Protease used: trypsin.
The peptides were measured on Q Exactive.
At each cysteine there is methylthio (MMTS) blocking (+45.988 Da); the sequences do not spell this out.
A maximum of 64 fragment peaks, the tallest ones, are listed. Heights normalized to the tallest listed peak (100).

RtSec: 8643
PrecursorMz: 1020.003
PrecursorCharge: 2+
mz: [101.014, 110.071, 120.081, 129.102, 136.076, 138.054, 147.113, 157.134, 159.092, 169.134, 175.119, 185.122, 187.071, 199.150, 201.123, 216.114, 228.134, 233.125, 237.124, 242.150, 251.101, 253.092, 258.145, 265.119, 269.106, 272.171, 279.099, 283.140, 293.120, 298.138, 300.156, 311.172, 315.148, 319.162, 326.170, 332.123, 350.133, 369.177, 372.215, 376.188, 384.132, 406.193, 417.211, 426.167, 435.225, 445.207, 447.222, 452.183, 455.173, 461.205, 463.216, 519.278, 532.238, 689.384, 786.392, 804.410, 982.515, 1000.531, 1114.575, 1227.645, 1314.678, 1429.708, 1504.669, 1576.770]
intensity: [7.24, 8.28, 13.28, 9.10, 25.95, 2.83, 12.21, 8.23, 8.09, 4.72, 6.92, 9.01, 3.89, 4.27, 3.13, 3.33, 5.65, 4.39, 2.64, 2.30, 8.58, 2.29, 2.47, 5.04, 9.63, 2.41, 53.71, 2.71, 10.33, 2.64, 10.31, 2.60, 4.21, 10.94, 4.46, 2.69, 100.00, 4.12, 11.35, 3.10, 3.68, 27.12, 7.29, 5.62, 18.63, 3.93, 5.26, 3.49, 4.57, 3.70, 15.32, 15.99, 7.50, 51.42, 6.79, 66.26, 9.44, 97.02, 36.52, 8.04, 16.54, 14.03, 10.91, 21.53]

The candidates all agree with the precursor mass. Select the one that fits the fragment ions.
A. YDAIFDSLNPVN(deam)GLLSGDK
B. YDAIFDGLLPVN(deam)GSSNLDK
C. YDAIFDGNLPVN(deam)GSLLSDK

Answer A: YDAIFDSLNPVN(deam)GLLSGDK. Matches among the b and y ions: 15 for A, 7 for B and 7 for C.

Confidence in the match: 0.99
Ion assignments: y1 147.11, y3 319.16, y4 406.19, y5 519.28, y7 689.38, y8 804.41, y10 1000.53, y11 1114.58, y12 1227.65, y13 1314.68, y14 1429.71, y15 1576.77, b2 279.10, b3 350.13, b4 463.22, y1-18 129.10, y8-18 786.39, y10-18 982.52, b3-18 332.12, b4-18 445.21, a2 251.10, a4 435.23, internal-DA 187.07, internal-SL 201.12, internal-LN 228.13, internal-LSG 258.15, internal-DAI 300.16, internal-NPV 311.17, internal-PVN(deam)G 369.18, internal-IFD 376.19, internal-DAIF 447.22, Imm-F 120.08, Imm-Y 136.08